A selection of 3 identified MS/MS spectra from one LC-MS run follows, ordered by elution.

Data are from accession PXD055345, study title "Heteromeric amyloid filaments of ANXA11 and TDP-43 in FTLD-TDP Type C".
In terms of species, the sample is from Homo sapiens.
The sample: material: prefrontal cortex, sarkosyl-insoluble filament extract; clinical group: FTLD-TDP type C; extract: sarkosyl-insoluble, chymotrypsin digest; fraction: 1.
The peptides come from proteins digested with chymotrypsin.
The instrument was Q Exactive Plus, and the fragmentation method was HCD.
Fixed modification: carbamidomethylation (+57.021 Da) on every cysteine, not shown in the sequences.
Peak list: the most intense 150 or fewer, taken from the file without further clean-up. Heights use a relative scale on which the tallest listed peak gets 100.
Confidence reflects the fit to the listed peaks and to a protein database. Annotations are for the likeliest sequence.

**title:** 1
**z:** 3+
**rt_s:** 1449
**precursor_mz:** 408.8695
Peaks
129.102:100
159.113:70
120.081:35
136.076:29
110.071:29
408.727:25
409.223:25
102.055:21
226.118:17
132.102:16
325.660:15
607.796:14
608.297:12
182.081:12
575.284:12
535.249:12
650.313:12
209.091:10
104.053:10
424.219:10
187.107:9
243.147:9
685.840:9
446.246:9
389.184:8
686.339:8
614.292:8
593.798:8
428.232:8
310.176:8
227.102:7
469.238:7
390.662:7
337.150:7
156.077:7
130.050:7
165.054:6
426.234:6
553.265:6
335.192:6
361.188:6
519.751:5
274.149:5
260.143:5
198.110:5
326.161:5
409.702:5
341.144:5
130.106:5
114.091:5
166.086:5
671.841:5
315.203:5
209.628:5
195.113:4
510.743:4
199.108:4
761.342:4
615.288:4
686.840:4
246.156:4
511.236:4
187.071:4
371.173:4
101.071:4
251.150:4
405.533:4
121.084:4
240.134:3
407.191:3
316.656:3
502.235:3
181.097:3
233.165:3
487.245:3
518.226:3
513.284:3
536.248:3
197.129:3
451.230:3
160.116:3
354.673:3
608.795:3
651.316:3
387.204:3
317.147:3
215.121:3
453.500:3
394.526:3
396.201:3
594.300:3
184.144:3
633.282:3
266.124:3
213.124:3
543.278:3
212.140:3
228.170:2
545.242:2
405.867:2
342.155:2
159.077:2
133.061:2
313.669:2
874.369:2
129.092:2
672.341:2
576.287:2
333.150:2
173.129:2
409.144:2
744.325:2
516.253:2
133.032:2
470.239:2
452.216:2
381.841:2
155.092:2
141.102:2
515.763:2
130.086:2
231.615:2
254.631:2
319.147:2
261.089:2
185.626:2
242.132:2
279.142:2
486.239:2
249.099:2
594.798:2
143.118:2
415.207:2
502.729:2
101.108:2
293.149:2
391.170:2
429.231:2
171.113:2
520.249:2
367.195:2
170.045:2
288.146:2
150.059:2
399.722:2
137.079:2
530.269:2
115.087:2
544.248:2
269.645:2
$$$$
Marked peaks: 159.11 [a2] | 136.08 [Y immonium] | 102.06 [E immonium] | 325.66 [y5²⁺] | 182.08 [y1] | 575.28 [b5] | 535.25 [y4-H2O] | 650.31 [y5] | 104.05 [M immonium] | 424.22 [y3] | 187.11 [b2] | 446.25 [b4] | 389.18 [internal KME] | 428.23 [b4-H2O] | 310.18 [y2] | 469.24 [internal PENK] | 553.27 [y4] | 519.75 [y8²⁺] | 326.16 [y5²⁺ isotope] | 341.14 [internal PEN] | 315.20 [b3] | 510.74 [y8-H2O²⁺] | 761.34 [y6-H2O] | 511.24 [y8-NH3²⁺] | 371.17 [internal KME-H2O] | 407.19 [y3-NH3] | 316.66 [y5-H2O²⁺] | 536.25 [y4-H2O isotope] | 160.12 [a2 isotope] | 651.32 [y5 isotope] | 317.15 [y5-NH3²⁺] | 633.28 [y5-NH3] | 576.29 [b5 isotope] | 470.24 [internal PENK isotope] | 279.14 [b5-H2O²⁺] | 486.24 [internal KMEP] | 101.11 [K immonium] | 293.15 [y2-NH3] | 429.23 [b4-H2O isotope] | 520.25 [y8²⁺ isotope] | 288.15 [b5²⁺] | 137.08 [Y immonium isotope]
Proposed peptide: SVKMEPENKY (confidence 0.99)
Elemental formula: C53H85N13O18S | Matched intensity: 35% | Protein's organism: Homo sapiens | Neutral mass: 1223.587 Da | Termini: one end was not made by the enzyme

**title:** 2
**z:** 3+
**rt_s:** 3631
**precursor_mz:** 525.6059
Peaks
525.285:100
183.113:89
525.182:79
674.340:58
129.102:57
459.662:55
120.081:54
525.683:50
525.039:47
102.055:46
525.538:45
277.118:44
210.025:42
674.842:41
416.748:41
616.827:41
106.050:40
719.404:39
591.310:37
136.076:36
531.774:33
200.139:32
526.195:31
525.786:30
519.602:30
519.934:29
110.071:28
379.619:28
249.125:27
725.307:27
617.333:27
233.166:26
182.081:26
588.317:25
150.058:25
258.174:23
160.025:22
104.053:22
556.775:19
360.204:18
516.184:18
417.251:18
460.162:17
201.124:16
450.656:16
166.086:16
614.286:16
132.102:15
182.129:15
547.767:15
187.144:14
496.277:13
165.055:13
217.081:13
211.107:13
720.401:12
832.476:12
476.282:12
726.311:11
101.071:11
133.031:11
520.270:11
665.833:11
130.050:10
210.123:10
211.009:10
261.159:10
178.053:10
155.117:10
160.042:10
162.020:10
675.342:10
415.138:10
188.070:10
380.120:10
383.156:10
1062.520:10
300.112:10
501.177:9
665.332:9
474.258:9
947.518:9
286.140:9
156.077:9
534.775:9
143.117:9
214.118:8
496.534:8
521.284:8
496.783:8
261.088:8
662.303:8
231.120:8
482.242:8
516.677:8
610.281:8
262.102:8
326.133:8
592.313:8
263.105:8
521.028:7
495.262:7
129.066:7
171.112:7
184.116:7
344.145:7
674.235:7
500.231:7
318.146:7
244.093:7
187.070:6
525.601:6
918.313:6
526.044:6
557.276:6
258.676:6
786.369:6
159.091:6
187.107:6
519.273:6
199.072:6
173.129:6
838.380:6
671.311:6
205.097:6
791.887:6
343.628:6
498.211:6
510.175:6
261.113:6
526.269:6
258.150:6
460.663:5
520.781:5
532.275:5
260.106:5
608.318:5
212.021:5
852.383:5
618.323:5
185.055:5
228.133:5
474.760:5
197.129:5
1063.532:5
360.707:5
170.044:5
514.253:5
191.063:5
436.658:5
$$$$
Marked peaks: 674.34 [y12²⁺] | 674.84 [y12²⁺ isotope] | 416.75 [y7²⁺] | 616.83 [y11²⁺] | 719.40 [y6] | 591.31 [y5] | 531.77 [y9²⁺] | 200.14 [a2] | 519.60 [prec-H2O³⁺] | 519.93 [prec-H2O³⁺ isotope] | 725.31 [b7-H2O] | 617.33 [y11²⁺ isotope] | 588.32 [y10²⁺] | 360.20 [y6²⁺] | 417.25 [y7²⁺ isotope] | 132.10 [y1] | 211.11 [b2-NH3] | 720.40 [y6 isotope] | 476.28 [y4] | 726.31 [b7-H2O isotope] | 101.07 [a1] | 520.27 [prec-H2O³⁺ 2nd isotope] | 665.83 [y12-NH3²⁺] | 210.12 [b2-H2O] | 675.34 [y12²⁺ 2nd isotope] | 383.16 [b4-NH3] | 665.33 [y12-H2O²⁺] | 474.26 [y8²⁺] | 947.52 [y8] | 286.14 [internal N(deam)GL] | 610.28 [b6-H2O] | 326.13 [b3-NH3] | 592.31 [y5 isotope] | 344.15 [internal LDD] | 525.60 [prec³⁺] | 532.28 [y9²⁺ isotope] | 608.32 [y11-NH3²⁺] | 228.13 [b2] | 474.76 [y8²⁺ isotope] | 360.71 [y6²⁺ isotope]
Proposed peptide: QVN(deam)GLDDIKDRSTL (confidence 0.90)
Elemental formula: C65H111N19O26 | Matched intensity: 29% | Protein's organism: Homo sapiens | Neutral mass: 1573.796 Da

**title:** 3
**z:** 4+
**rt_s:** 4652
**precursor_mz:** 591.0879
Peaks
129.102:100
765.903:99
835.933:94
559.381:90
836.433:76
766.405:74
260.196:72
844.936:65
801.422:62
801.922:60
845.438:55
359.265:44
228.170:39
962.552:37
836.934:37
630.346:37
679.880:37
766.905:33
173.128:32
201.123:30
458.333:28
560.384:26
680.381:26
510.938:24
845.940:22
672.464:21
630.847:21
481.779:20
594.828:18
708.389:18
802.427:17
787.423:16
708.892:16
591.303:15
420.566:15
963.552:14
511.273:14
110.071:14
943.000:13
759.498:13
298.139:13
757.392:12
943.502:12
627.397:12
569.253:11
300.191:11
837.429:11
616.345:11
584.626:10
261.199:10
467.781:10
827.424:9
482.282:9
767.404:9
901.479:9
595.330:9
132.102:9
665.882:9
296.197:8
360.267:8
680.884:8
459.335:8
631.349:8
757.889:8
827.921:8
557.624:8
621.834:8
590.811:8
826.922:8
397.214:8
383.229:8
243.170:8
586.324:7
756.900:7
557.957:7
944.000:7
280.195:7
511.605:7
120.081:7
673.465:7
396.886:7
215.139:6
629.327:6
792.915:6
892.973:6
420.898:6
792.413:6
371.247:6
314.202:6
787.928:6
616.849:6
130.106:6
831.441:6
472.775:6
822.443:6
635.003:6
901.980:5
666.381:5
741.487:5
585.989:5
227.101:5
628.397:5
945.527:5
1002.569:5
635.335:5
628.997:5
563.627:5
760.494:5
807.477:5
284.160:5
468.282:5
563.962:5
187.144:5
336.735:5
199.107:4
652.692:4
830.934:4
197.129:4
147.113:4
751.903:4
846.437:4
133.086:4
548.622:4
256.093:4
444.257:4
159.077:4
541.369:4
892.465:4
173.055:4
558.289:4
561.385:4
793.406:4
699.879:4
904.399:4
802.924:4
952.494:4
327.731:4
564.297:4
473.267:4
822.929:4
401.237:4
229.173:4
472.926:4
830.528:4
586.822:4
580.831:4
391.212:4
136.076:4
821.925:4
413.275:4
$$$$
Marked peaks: 765.90 [b15²⁺] | 835.93 [b17-H2O²⁺] | 559.38 [y5] | 836.43 [b17-H2O²⁺ isotope] | 766.41 [b15²⁺ isotope] | 260.20 [y2] | 844.94 [b17²⁺] | 801.42 [b16²⁺] | 801.92 [b16²⁺ isotope] | 845.44 [b17²⁺ isotope] | 359.27 [y3] | 228.17 [internal VK] | 962.55 [b9] | 836.93 [b17-H2O²⁺ 2nd isotope] | 630.35 [b12²⁺] | 679.88 [b13²⁺] | 766.91 [b15²⁺ 2nd isotope] | 173.13 [internal SL-CO] | 201.12 [internal SL] | 458.33 [y4] | 560.38 [y5 isotope] | 680.38 [b13²⁺ isotope] | 510.94 [b15³⁺] | 845.94 [b17²⁺ 2nd isotope] | 672.46 [y6] | 630.85 [b12²⁺ isotope] | 481.78 [b9²⁺] | 594.83 [b11²⁺] | 708.39 [b14²⁺] | 802.43 [b16²⁺ 2nd isotope] | 708.89 [b14²⁺ isotope] | 420.57 [b12³⁺] | 963.55 [b9 isotope] | 511.27 [b15³⁺ isotope] | 110.07 [H immonium] | 943.00 [b19-H2O²⁺] | 759.50 [y7] | 298.14 [internal PEA] | 757.39 [b15-NH3²⁺] | 943.50 [b19-H2O²⁺ isotope] | 627.40 [b6] | 569.25 [internal PEAVGD] | 300.19 [internal TVV] | 837.43 [b17-H2O²⁺ 3rd isotope] | 261.20 [y2 isotope] | 482.28 [b9²⁺ isotope] | 767.40 [b15²⁺ 3rd isotope] | 901.48 [b18²⁺] | 595.33 [b11²⁺ isotope] | 132.10 [y1] | 360.27 [y3 isotope] | 680.88 [b13²⁺ 2nd isotope] | 459.34 [y4 isotope] | 631.35 [b12²⁺ 2nd isotope] | 757.89 [b15-NH3²⁺ isotope] | 621.83 [b12-NH3²⁺] | 383.23 [internal VSVP] | 243.17 [y2-NH3] | 756.90 [b15-H2O²⁺] | 944.00 [b19-H2O²⁺ 2nd isotope] | 280.20 [y5²⁺] | 511.61 [b15³⁺ 2nd isotope] | 673.47 [y6 isotope] | 396.89 [b11³⁺] | 215.14 [internal LT] | 792.92 [b16-H2O²⁺ isotope] | 892.97 [b18-NH3²⁺] | 420.90 [b12³⁺ isotope] | 792.41 [b16-H2O²⁺] | 371.25 [y7-H2O²⁺] | 314.20 [b6²⁺] | 472.78 [b9-H2O²⁺] | 635.00 [b19³⁺] | 901.98 [b18²⁺ isotope] | 741.49 [y7-H2O] | 227.10 [internal PE] | 628.40 [b6 isotope] | 945.53 [b9-NH3] | 635.34 [b19³⁺ isotope] | 563.63 [b17³⁺] | 807.48 [b8-H2O] | 284.16 [internal SVP] | 563.96 [b17³⁺ isotope] | 187.14 [internal LT-CO] | 336.74 [y6²⁺] | 199.11 [internal PT] | 197.13 [internal VP] | 846.44 [b17²⁺ 3rd isotope] | 159.08 [internal AS] | 541.37 [y5-H2O] | 173.06 [internal GD] | 561.39 [y5 2nd isotope] | 699.88 [b14-NH3²⁺] | 802.92 [b16²⁺ 3rd isotope] | 327.73 [y6-H2O²⁺] | 564.30 [b17³⁺ 2nd isotope] | 473.27 [b9-NH3²⁺] | 401.24 [internal SLTV] | 229.17 [internal VK isotope] | 830.53 [y8] | 413.28 [internal LTVV]
Proposed peptide: KGRVSVPTHPEAVGDASLTVVKL via the M+1 peak (confidence 0.99)
Elemental formula: C104H178N30O32 | Matched intensity: 82% | Protein's organism: Homo sapiens | Neutral mass: 2360.322 Da (M+1 peak)